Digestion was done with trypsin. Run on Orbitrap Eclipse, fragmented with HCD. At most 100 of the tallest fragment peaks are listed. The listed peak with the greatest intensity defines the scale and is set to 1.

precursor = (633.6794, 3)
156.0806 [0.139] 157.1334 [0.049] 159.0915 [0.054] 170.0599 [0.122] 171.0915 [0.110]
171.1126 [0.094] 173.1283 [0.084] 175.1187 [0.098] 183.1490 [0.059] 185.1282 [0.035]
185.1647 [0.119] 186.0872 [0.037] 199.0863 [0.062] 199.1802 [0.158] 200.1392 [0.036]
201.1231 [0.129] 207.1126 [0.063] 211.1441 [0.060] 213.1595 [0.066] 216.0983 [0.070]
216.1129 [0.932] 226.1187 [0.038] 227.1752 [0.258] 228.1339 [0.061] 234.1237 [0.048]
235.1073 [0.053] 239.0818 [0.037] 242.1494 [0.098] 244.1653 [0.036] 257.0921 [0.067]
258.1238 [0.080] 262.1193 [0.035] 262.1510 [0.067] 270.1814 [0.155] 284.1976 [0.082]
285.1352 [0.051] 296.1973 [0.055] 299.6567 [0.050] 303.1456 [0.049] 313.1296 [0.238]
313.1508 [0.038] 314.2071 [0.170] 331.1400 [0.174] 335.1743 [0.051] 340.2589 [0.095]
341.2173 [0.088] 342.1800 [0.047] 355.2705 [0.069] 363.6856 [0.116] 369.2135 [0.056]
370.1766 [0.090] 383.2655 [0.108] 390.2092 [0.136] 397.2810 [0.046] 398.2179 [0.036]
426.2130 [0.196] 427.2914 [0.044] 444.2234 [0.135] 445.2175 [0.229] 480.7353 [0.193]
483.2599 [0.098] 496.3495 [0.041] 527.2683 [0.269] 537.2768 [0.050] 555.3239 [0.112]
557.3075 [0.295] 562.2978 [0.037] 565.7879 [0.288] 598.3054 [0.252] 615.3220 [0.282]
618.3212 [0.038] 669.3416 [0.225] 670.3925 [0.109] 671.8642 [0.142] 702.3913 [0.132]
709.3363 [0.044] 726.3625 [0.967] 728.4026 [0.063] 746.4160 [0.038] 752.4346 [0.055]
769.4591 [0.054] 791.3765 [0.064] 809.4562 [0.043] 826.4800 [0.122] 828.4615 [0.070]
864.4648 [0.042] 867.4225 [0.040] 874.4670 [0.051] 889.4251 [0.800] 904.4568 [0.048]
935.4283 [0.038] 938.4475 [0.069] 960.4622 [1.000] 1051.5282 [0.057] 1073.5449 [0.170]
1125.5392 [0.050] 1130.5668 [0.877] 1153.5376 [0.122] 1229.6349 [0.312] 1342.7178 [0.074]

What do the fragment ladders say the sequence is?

With m/z 633.6794 and charge 3+, the precursor has a neutral mass of 1898.016 Da.

y series read C-terminus first; origin at water plus a proton (19.018):
y1 175.1187: +156.1009 = R
y2 262.1510: +87.0323 = S
y3 390.2092: +128.0582 = Q
y4 527.2683: +137.0591 = H
y5 598.3054: +71.0371 = A
y6 669.3416: +71.0362 = A
y7 726.3625: +57.0209 = G
y8 889.4251: +163.0626 = Y
y9 960.4622: +71.0371 = A
y10 1073.5449: +113.0827 = L/I
y11 1130.5668: +57.0219 = G
y12 1229.6349: +99.0681 = V
y13 1342.7178: +113.0829 = L/I
Last y -> MH+ (whole peptide): 556.31 = unidentified residues

b series, reading in from the N-terminus, initial value a proton (1.007):
b ion 331.1400: +330.1327 = unidentified residues
b ion 444.2234: +113.0834 = L/I
b ion 557.3075: +113.0841 = L/I
b ion 670.3925: +113.0850 = L/I
b ion 769.4591: +99.0666 = V
b ion 826.4800: +57.0209 = G

Partial sequence: [330.1327 Da]LLLVGLAYGAAHQSR. Any L could be I.

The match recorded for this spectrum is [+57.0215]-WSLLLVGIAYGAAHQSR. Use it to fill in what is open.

330.1327 Da is [+57.0215]-WS, whose residues add up to 330.133.
Whole peptide: calculated 1898.016 Da, measured 1898.016.

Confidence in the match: 0.90
Marked peaks:
ion	m/z
y1	175.1187
y2	262.1510
y3	390.2092
y4	527.2683
y5	598.3054
y5++	299.6567
y6	669.3416
y6++	335.1743
y7	726.3625
y7++	363.6856
y8	889.4251
y8++	445.2175
y9	960.4622
y9++	480.7353
y10	1073.5449
y10++	537.2768
y11	1130.5668
y11++	565.7879
y12	1229.6349
y12++	615.3220
y13	1342.7178
y13++	671.8642
y14++	728.4026
y16++	828.4615
b2	331.1400
b3	444.2234
b4	557.3075
b5	670.3925
b6	769.4591
b7	826.4800
y7-NH3	709.3363
b2-H2O	313.1296
b3-H2O	426.2130
a1	216.1129
a2	303.1456
int(IA-CO)	157.1334
int(GI)	171.1126
int(SL-CO)	173.1283
int(IA)	185.1282
int(LV-CO)	185.1647
int(LL-CO)	199.1802
int(SL)	201.1231
int(AY-CO)	207.1126
int(LV)	213.1595
int(QS)	216.0983
int(LL)	227.1752
int(AY)	235.1073
int(GIA)	242.1494
int(LVG)	270.1814
int(SLL-H2O)	296.1973
int(SLL)	314.2071
int(LLL)	340.2589
int(VGIA)	341.2173
int(LLVG)	383.2655
int(SLLL)	427.2914
imm W	159.0915